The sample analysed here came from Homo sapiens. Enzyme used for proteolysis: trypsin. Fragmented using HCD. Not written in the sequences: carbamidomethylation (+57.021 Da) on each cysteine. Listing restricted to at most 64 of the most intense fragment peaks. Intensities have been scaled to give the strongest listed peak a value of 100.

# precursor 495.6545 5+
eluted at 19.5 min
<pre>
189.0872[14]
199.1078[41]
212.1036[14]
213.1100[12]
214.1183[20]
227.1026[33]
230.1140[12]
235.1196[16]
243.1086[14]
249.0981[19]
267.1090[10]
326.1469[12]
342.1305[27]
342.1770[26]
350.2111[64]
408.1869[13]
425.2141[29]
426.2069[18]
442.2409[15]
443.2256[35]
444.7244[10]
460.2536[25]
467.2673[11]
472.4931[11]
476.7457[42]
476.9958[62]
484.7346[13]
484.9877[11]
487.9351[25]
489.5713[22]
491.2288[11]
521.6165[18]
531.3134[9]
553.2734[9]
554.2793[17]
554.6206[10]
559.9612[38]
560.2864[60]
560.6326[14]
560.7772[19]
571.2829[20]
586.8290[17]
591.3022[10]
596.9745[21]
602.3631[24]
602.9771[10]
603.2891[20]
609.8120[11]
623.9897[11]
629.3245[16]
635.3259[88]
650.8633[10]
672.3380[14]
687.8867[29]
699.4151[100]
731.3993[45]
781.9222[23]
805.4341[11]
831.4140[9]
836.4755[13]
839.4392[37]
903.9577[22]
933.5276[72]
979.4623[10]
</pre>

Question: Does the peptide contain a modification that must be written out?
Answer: Negative.

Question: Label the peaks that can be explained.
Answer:
602.3631  y5
699.4151  y6
350.2111  y6++
836.4755  y7
933.5276  y8
467.2673  y8++
531.3134  y9++
687.8867  y12++
731.3993  y13++
487.9351  y13+++
781.9222  y14++
521.6165  y14+++
839.4392  y15++
559.9612  y15+++
903.9577  y16++
602.9771  y16+++
635.3259  y17+++
214.1183  b2
342.1770  b3
443.2256  b4
571.2829  b5
586.8290  y10-NH3++
650.8633  y11-NH3++
425.2141  b4-H2O
553.2734  b5-H2O
189.0872  int(TS)
199.1078  int(PE-CO)
212.1036  int(QT-H2O)
227.1026  int(PE)
230.1140  int(QT)
235.1196  int(PH)
243.1086  int(NQ)
342.1305  int(PED)
442.2409  int(GQQK)

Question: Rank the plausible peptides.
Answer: VNQTQPEDTSGQQKPHPGERLK
Reliability: 0.99
Could also be: none close

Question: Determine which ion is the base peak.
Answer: That's y6 at m/z 699.4151, in other words the last 6 residues (PGERLK), charge 1+.

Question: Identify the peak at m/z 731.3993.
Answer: The ion y13++ gives the peak at m/z 731.3993; it corresponds to the last 13 residues (SGQQKPHPGERLK), charge 2+.

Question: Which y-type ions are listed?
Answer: y5, y6, y7, y8, y9, y12, y13, y14, y15, y16 and y17.

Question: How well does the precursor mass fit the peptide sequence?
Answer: From the calculated m/z, 495.6535, an error of +2.1 ppm follows.